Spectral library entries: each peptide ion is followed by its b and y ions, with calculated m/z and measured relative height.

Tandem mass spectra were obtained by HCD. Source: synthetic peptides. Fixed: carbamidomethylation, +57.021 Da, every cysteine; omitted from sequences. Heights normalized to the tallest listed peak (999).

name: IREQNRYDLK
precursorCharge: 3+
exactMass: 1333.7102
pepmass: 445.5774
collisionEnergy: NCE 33
peaks:
- [147.113, 170, "y1"]
- [260.197, 130, "y2"]
- [270.192, 10, "b2"]
- [399.222, 70, "b6++"]
- [480.754, 20, "b7++"]
- [527.294, 10, "b4"]
- [538.268, 999, "b8++"]
- [594.810, 20, "b9++"]
- [641.337, 20, "b5"]

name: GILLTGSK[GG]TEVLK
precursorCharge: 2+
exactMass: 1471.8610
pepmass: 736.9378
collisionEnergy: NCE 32
peaks:
- [147.113, 170, "y1"]
- [171.113, 260, "b2"]
- [260.197, 120, "y2"]
- [284.197, 719, "b3"]
- [359.265, 40, "y3"]
- [397.281, 60, "b4"]
- [459.766, 30, "y7++"]
- [488.308, 50, "y4"]
- [498.329, 50, "b5"]
- [538.801, 200, "y9++"]
- [589.356, 120, "y5"]
- [595.343, 120, "y10++"]
- [651.885, 60, "y11++"]
- [831.493, 80, "y6"]
- [884.520, 10, "b8"]
- [918.525, 140, "y7"]
- [975.547, 689, "y8"]
- [1076.595, 999, "y9"]
- [1189.679, 350, "y10"]
- [1213.679, 20, "b11"]
- [1302.763, 90, "y11"]

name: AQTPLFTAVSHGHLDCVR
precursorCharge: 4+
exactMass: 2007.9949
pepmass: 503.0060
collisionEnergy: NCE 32
peaks:
- [175.119, 90, "y1"]
- [200.103, 679, "b2"]
- [274.187, 20, "y2"]
- [301.151, 200, "b3"]
- [331.668, 10, "y5++"]
- [331.828, 20, "y8+++"]
- [360.838, 50, "y9+++"]
- [393.861, 50, "y10+++"]
- [398.203, 20, "b4"]
- [400.198, 80, "y6++"]
- [417.540, 40, "y11+++"]
- [428.708, 140, "y7++"]
- [434.218, 250, "y3"]
- [451.223, 40, "y12+++"]
- [497.238, 380, "y8++"]
- [500.246, 40, "y13+++"]
- [511.287, 60, "b5"]
- [537.940, 30, "y14+++"]
- [540.754, 679, "y9++"]
- [549.245, 190, "y4"]
- [570.291, 410, "y15+++"]
- [590.288, 519, "y10++"]
- [603.974, 150, "y16+++"]
- [625.807, 689, "y11++"]
- [662.329, 200, "y5"]
- [676.330, 939, "y12++"]
- [749.865, 999, "y13++"]
- [799.388, 150, "y6"]
- [806.407, 380, "y14++"]
- [854.933, 60, "y15++"]
- [856.409, 340, "y7"]
- [993.468, 90, "y8"]
- [1080.500, 110, "y9"]
- [1179.569, 30, "y10"]
- [1250.606, 10, "y11"]

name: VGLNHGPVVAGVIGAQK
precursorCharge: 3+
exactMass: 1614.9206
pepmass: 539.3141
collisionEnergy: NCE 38
peaks:
- [147.113, 140, "y1"]
- [157.097, 80, "b2"]
- [258.661, 40, "y5++"]
- [270.181, 60, "b3"]
- [275.171, 230, "y2"]
- [289.656, 20, "b6++"]
- [338.182, 30, "b7++"]
- [346.208, 200, "y3"]
- [384.224, 20, "b4"]
- [387.716, 50, "b8++"]
- [403.230, 999, "y4"]
- [437.251, 20, "b9++"]
- [516.314, 739, "y5"]
- [521.283, 230, "b5"]
- [578.305, 390, "b6"]
- [615.382, 120, "y6"]
- [616.859, 20, "y13++"]
- [672.404, 599, "y7"]
- [675.357, 360, "b7"]
- [743.441, 490, "y8"]
- [774.426, 819, "b8"]
- [842.509, 100, "y9"]
- [873.494, 170, "b9"]
- [944.531, 30, "b10"]
- [1001.553, 180, "b11"]
- [1038.631, 30, "y11"]
- [1095.652, 30, "y12"]
- [1100.621, 40, "b12"]

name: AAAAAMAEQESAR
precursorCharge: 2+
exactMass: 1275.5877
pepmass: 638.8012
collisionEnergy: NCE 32
peaks:
- [143.081, 470, "b2"]
- [175.119, 100, "y1"]
- [214.119, 999, "b3"]
- [246.156, 60, "y2"]
- [285.156, 649, "b4"]
- [333.188, 160, "y3"]
- [356.193, 300, "b5"]
- [461.208, 40, "y8++"]
- [462.231, 120, "y4"]
- [487.233, 120, "b6"]
- [496.727, 10, "y9++"]
- [558.270, 20, "b7"]
- [590.289, 270, "y5"]
- [687.313, 10, "b8"]
- [719.332, 500, "y6"]
- [790.369, 969, "y7"]
- [921.409, 949, "y8"]
- [992.447, 749, "y9"]
- [1063.484, 270, "y10"]
- [1134.521, 130, "y11"]

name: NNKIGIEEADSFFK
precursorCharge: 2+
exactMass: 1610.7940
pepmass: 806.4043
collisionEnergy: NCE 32
peaks:
- [147.113, 100, "y1"]
- [294.181, 180, "y2"]
- [357.188, 769, "b3"]
- [441.250, 120, "y3"]
- [470.272, 509, "b4"]
- [527.294, 60, "b5"]
- [528.282, 280, "y4"]
- [640.378, 30, "b6"]
- [643.309, 140, "y5"]
- [714.346, 160, "y6"]
- [749.383, 60, "y13++"]
- [843.388, 130, "y7"]
- [972.431, 310, "y8"]
- [1085.515, 120, "y9"]
- [1142.536, 999, "y10"]
- [1255.620, 629, "y11"]

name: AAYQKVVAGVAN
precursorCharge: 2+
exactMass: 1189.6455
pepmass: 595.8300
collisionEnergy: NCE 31
peaks:
- [133.061, 999, "y1"]
- [143.081, 70, "b2"]
- [204.098, 939, "y2"]
- [303.166, 30, "y3"]
- [306.145, 80, "b3"]
- [360.188, 60, "y4"]
- [431.225, 120, "y5"]
- [434.203, 130, "b4"]
- [444.751, 140, "b9++"]
- [530.293, 40, "y6"]
- [562.298, 70, "b5"]
- [661.367, 210, "b6"]
- [757.457, 90, "y8"]
- [760.435, 220, "b7"]
- [831.472, 190, "b8"]
- [885.515, 70, "y9"]
- [888.494, 699, "b9"]
- [987.562, 380, "b10"]
- [1058.599, 120, "b11"]

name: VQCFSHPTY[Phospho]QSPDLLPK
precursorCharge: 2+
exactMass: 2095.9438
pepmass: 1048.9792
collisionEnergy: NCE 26
peaks:
- [147.113, 20, "y1"]
- [244.166, 999, "y2"]
- [357.250, 110, "y3"]
- [470.334, 160, "y4"]
- [682.413, 80, "y6"]
- [738.350, 30, "y12++"]
- [759.324, 310, "b6"]
- [814.316, 160, "b13++"]
- [855.400, 40, "y14++"]
- [870.858, 110, "b14++"]
- [927.400, 140, "b15++"]
- [935.416, 130, "y15++"]
- [1328.513, 50, "b10"]
- [1338.634, 350, "y11"]
- [1415.545, 50, "b11"]
- [1475.693, 40, "y12"]
- [1627.625, 110, "b13"]
- [1853.793, 170, "b15"]

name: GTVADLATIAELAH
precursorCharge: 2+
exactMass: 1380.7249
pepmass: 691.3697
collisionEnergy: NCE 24
peaks:
- [156.077, 120, "y1"]
- [159.076, 60, "b2"]
- [227.114, 100, "y2"]
- [258.145, 150, "b3"]
- [329.182, 260, "b4"]
- [340.198, 80, "y3"]
- [444.209, 190, "b5"]
- [469.241, 240, "y4"]
- [540.278, 569, "y5"]
- [557.293, 300, "b6"]
- [628.330, 180, "b7"]
- [653.362, 290, "y6"]
- [729.378, 120, "b8"]
- [754.409, 819, "y7"]
- [825.446, 999, "y8"]
- [842.462, 60, "b9"]
- [913.499, 70, "b10"]
- [938.531, 300, "y9"]
- [1053.557, 609, "y10"]
- [1124.595, 599, "y11"]

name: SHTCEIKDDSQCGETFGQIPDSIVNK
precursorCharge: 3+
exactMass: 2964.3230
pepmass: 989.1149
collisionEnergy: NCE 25
peaks:
- [225.098, 210, "b2"]
- [261.156, 158, "y2"]
- [360.224, 158, "y3"]
- [615.219, 105, "b5"]
- [728.303, 158, "b6"]
- [731.290, 105, "b12++"]
- [772.420, 999, "y7"]
- [824.322, 210, "b14++"]
- [874.846, 263, "b15++"]
- [885.504, 210, "y8"]
- [896.930, 105, "y16++"]
- [948.380, 210, "b16++"]
- [976.891, 105, "b17++"]
- [1013.563, 105, "y9"]
- [1040.920, 368, "b18++"]
- [1070.584, 421, "y10"]
- [1097.462, 631, "b19++"]
- [1119.521, 53, "y20++"]
- [1217.652, 158, "y11"]
- [1303.560, 105, "b23++"]
- [1318.700, 105, "y12"]
- [1353.094, 105, "b24++"]
- [1371.123, 158, "y24++"]

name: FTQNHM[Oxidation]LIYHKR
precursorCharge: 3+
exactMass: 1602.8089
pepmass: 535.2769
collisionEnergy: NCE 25
peaks:
- [175.119, 207, "y1"]
- [249.123, 302, "b2"]
- [302.172, 132, "y4++"]
- [303.214, 19, "y2"]
- [358.714, 19, "y5++"]
- [388.163, 38, "b6++"]
- [440.273, 189, "y3"]
- [444.705, 113, "b7++"]
- [488.773, 132, "y7++"]
- [501.247, 75, "b8++"]
- [557.303, 226, "y8++"]
- [603.336, 584, "y4"]
- [614.324, 547, "y9++"]
- [678.354, 999, "y10++"]
- [715.356, 132, "b11++"]
- [716.420, 132, "y5"]
- [728.878, 811, "y11++"]
- [829.504, 75, "y6"]
- [888.403, 94, "b7"]
- [1001.487, 38, "b8"]
- [1113.599, 19, "y8"]

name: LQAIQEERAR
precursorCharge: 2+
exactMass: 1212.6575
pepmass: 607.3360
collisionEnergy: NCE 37
peaks:
- [175.119, 340, "y1"]
- [242.150, 999, "b2"]
- [246.156, 150, "y2"]
- [313.187, 789, "b3"]
- [394.704, 90, "y6++"]
- [402.257, 150, "y3"]
- [426.271, 40, "b4"]
- [451.246, 80, "y7++"]
- [486.765, 240, "y8++"]
- [531.300, 150, "y4"]
- [550.794, 330, "y9++"]
- [660.342, 90, "y5"]
- [788.401, 200, "y6"]
- [901.485, 120, "y7"]
- [968.516, 100, "b8"]
- [972.522, 280, "y8"]
- [1039.553, 50, "b9"]
- [1100.581, 20, "y9"]

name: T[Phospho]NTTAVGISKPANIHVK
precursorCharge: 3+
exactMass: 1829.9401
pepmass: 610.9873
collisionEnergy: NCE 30
peaks:
- [147.113, 250, "y1"]
- [246.181, 120, "y2"]
- [383.240, 80, "y3"]
- [389.732, 350, "y7++"]
- [453.780, 50, "y8++"]
- [497.296, 130, "y9++"]
- [527.252, 60, "b10++"]
- [582.348, 370, "y11++"]
- [610.367, 50, "y5"]
- [611.297, 460, "b12++"]
- [631.883, 170, "y12++"]
- [667.401, 260, "y13++"]
- [681.404, 70, "y6"]
- [717.925, 290, "y14++"]
- [768.449, 130, "y15++"]
- [778.457, 999, "y7"]
- [825.470, 30, "y16++"]
- [838.371, 90, "b8"]
- [993.584, 90, "y9"]

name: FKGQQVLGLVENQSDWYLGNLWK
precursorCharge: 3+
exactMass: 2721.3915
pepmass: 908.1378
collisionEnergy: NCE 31
peaks:
- [147.113, 180, "y1"]
- [276.171, 130, "b2"]
- [333.192, 460, "y2"]
- [429.745, 30, "b8++"]
- [446.276, 190, "y3"]
- [461.251, 70, "b4"]
- [486.287, 90, "b9++"]
- [560.319, 180, "y4"]
- [589.309, 110, "b5"]
- [617.341, 999, "y5"]
- [641.317, 70, "y10++"]
- [657.364, 60, "b12++"]
- [688.378, 310, "b6"]
- [705.346, 40, "y11++"]
- [721.394, 130, "b13++"]
- [730.425, 809, "y6"]
- [764.910, 40, "b14++"]
- [801.462, 410, "b7"]
- [822.423, 70, "b15++"]
- [858.483, 380, "b8"]
- [893.488, 789, "y7"]
- [915.463, 40, "b16++"]
- [971.567, 719, "b9"]
- [1070.636, 390, "b10"]
- [1079.567, 440, "y8"]
- [1194.594, 400, "y9"]
- [1195.611, 240, "y20++"]
- [1199.678, 230, "b11"]
- [1281.626, 649, "y10"]
- [1313.721, 70, "b12"]
- [1409.685, 120, "y11"]
- [1441.780, 30, "b13"]
- [1523.728, 110, "y12"]
- [1643.839, 50, "b15"]
- [1652.770, 90, "y13"]